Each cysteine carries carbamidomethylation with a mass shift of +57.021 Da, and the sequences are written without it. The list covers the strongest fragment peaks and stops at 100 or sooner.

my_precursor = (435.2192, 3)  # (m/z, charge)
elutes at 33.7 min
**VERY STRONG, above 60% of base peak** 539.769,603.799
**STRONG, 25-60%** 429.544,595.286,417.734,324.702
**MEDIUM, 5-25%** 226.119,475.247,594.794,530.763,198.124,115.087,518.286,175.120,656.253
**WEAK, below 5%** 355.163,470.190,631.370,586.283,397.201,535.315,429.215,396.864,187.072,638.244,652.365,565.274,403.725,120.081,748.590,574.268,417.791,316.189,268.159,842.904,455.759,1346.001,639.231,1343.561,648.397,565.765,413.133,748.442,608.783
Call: PQEDGELGFRR
Assignment confidence: confident, 99%
Runners-up: none
Modified residues: none
Formula: C55H86N18O19
Precursor error: +3.1 ppm
Cleavages seen: 7 of 10
Protein match: Growth factor receptor-bound protein 2 (GRB2, P62993)
Protein's organism: Homo sapiens
Observed mass: 1302.636 Da
Assigned peaks:
y1	175.120
y4	535.315
y4²⁺	268.159
y5	648.397
y5²⁺	324.702
y7²⁺	417.734
y8²⁺	475.247
y9²⁺	539.769
y10²⁺	603.799
b2	226.119
b3	355.163
b4	470.190
b6	656.253
b10²⁺	565.274
y4-NH3	518.286
y5-NH3	631.370
y5-NH3²⁺	316.189
y9-H2O²⁺	530.763
y10-H2O²⁺	594.794
y10-NH3²⁺	595.286
b6-H2O	638.244
b6-NH3	639.231
a2	198.124
precursor-H2O³⁺	429.215
precursor-NH3³⁺	429.544
internal-GE	187.072
F immonium	120.081

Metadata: Sample organism: Homo sapiens. Peptides were fragmented with HCD.